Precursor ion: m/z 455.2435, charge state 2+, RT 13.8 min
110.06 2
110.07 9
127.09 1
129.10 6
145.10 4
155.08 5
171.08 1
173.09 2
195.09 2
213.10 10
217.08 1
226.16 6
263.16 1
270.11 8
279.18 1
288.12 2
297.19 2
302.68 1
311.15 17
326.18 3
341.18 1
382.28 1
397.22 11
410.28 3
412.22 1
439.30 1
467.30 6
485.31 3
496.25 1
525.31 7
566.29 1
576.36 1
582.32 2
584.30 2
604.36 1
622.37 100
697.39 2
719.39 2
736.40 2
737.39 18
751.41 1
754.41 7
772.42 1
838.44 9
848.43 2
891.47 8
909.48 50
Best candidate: ATDPKAIGH
Probability: 0.99
PTMs: none
Formula: C39H64N12O13
Theoretical neutral mass: 908.4716 Da
Precursor error: +1.0 ppm
Bond coverage: 8 of 8
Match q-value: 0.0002
Source protein: V-type proton ATPase 21 kDa proteolipid subunit c'' (ATP6V0B, Q99437)
Location: 120-128
Protein's organism: Homo sapiens
Order not fixed by the main ion series: none
Fragment ions: 110.07 is immonium H, 145.10 is a2, 155.08 is b2-H2O, 173.09 is b2, 195.09 is y2-H2O, 213.10 is y2, 217.08 is int TD, 226.16 is int PK, 263.16 is y5++, 270.11 is b3-H2O, 288.12 is b3, 297.19 is int PKA, 326.18 is y3, 341.18 is int DPK, 397.22 is y4, 410.28 is int PKAI, 412.22 is int DPKA, 467.30 is int PKAIG, 525.31 is y5, 566.29 is b6-H2O, 584.30 is b6, 622.37 is y6, 697.39 is b7, 719.39 is y7-H2O, 736.40 is b8-H2O, 737.39 is y7, 754.41 is b8, 838.44 is y8, 909.48 is precursor

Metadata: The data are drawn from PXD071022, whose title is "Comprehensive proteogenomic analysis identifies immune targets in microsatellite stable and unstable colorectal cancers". The sample under study is from Homo sapiens. Sample conditions: material: primary tumor tissue (colon); clinical group: colorectal adenocarcinoma; extract: HLA class I peptides (W6/32 immunoprecipitation). There was no protease digestion in this experiment. Tandem mass spectra were obtained on Orbitrap Ascend.